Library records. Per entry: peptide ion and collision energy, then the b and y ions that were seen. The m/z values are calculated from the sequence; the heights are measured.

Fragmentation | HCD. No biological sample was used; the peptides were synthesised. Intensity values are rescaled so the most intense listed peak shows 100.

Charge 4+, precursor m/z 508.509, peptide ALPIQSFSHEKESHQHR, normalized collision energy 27
175.1190	4	y_1
185.1284	11	b_2
312.1779	2	y_2
332.6673	3	y_5++
440.2365	2	y_3
503.5712	4	y_12+++
525.7574	2	y_8++
546.2573	16	y_13+++
583.9520	8	y_14+++
594.2869	2	y_9++
616.3030	100	y_15+++
637.8029	4	y_10++
664.3274	1	y_5
711.3371	4	y_11++
754.8531	13	y_12++
818.8824	23	y_13++
875.4244	6	y_14++

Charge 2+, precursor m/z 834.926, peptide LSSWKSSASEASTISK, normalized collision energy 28
147.1128	7	y_1
201.1234	6	b_2
234.1448	36	y_2
288.1554	7	b_3
347.2289	8	y_3
448.2766	7	y_4
474.2347	7	b_4
532.2563	6	b_10++
535.3086	10	y_5
567.7749	7	b_11++
598.3119	20	y_12++
606.3457	14	y_6
661.8148	3	b_13++
689.3617	11	b_6
691.3515	20	y_13++
734.8676	34	y_14++
735.3883	10	y_7
776.3937	6	b_7
778.3835	25	y_15++
822.4203	17	y_8
847.4308	7	b_8
893.4575	16	y_9
934.4629	3	b_9
980.4895	28	y_10
1063.5055	6	b_10
1067.5215	100	y_11
1134.5426	8	b_11
1195.6165	33	y_12
1221.5746	6	b_12
1322.6223	7	b_13
1381.6958	3	y_13
1435.7063	7	b_14
1468.7278	4	y_14
1522.7384	3	b_15

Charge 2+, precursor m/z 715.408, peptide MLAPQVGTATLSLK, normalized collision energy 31
147.1128	4	y_1
245.1318	33	b_2
260.1969	3	y_2
316.1689	13	b_3
347.2289	6	y_3
460.3130	3	y_4
509.3006	2	y_10++
541.2803	1	b_5
557.8270	100	y_11++
561.3607	5	y_5
593.3455	15	y_12++
632.3978	5	y_6
640.3487	2	b_6
733.4454	5	y_7
790.4669	41	y_8
889.5353	38	y_9
1017.5939	11	y_10
1114.6466	47	y_11
1185.6837	11	y_12